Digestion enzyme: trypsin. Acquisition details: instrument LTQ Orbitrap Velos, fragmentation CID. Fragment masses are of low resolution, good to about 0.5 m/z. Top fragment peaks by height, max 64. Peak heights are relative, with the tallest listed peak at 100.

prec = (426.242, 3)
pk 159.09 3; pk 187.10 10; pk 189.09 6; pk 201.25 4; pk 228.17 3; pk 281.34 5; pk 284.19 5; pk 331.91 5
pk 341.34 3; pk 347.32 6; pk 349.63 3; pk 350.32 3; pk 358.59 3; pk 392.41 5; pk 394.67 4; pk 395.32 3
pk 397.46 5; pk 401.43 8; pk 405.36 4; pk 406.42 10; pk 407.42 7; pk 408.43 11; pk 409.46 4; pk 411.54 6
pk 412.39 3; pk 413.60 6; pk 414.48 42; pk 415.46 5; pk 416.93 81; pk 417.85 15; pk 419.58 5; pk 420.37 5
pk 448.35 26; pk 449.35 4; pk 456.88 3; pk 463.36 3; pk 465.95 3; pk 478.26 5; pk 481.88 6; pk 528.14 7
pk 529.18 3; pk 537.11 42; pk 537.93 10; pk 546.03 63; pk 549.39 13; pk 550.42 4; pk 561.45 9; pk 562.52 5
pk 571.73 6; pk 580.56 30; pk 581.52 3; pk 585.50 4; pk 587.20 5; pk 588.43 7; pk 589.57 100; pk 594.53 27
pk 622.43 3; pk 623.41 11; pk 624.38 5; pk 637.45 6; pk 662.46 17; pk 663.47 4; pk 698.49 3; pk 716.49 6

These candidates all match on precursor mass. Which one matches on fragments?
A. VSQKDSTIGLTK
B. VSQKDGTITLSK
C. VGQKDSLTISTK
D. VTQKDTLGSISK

Answer B: VSQKDGTITLSK. The b and y ion matches total 5 for A, 15 for B, 8 for C and 5 for D.

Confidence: near certain, 99%
Assigned peaks: 589.57 (y11²⁺), 546.03 (y10²⁺), 537.11 (y10-H2O²⁺), 580.56 (y11-H2O²⁺), 448.35 (y4), 662.46 (y6), 187.10 (b2), 406.42 (b8-H2O²⁺), 561.45 (y5), 347.32 (y3), 716.49 (b7), 481.88 (y9²⁺), 663.47 (y6 M+1), 449.35 (y4 M+1)